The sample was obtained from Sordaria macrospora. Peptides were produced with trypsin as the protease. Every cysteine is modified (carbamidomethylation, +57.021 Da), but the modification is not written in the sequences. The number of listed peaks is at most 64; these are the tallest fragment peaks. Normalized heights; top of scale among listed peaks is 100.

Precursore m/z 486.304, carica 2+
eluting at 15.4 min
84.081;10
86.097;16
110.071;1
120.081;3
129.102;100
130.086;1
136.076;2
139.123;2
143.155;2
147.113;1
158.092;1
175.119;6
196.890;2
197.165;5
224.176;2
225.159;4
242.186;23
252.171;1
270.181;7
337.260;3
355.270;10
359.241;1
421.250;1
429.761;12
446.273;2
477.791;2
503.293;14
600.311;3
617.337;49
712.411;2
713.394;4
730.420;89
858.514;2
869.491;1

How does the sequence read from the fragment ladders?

The precursor, m/z 486.304 with charge state 2+, has neutral mass 970.593 Da.

The y ladder begins at 19.018 (water plus a proton) and is read from the C-terminus:
y1 175.119: +156.101 = R
y3 359.241: +184.122 = a gap that fits A + L/I (order open)
y4 446.273: +87.032 = S
y5 503.293: +57.020 = G
y6 617.337: +114.044 = N
y7 730.420: +113.083 = L/I
y8 858.514: +128.094 = K
Difference between MH+ and the last y ion: 113.09 = L/I

The b series goes from the N-terminus, and its starting value is a proton (1.007):
b2 242.186: +241.179 = a gap that fits K + L/I (order open)
b3 355.270: +113.084 = L/I

These steps get as far as LKLNGS[184.122 Da]R, leaving the gaps open. L stands for leucine or isoleucine, which have the same mass.

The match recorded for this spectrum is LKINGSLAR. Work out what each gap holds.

LA weighs 184.121, for the gap of 184.122.
The peptide's calculated mass is 970.592 Da.

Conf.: confident, 99%
Peak assignments: 730.420 [y7] | 617.337 [y6] | 242.186 [b2] | 86.097 [immonium L/I] | 503.293 [y5] | 429.761 [y8(2+)] | 355.270 [b3] | 84.081 [immonium K-17] | 175.119 [y1] | 713.394 [y7-17] | 225.159 [b2-17] | 600.311 [y6-17] | 337.260 [b3-18] | 858.514 [y8] | 712.411 [y7-18] | 446.273 [y4] | 477.791 [parent-17(2+)] | 224.176 [b2-18] | 421.250 [y8-17(2+)] | 359.241 [y3] | 158.092 [y1-17]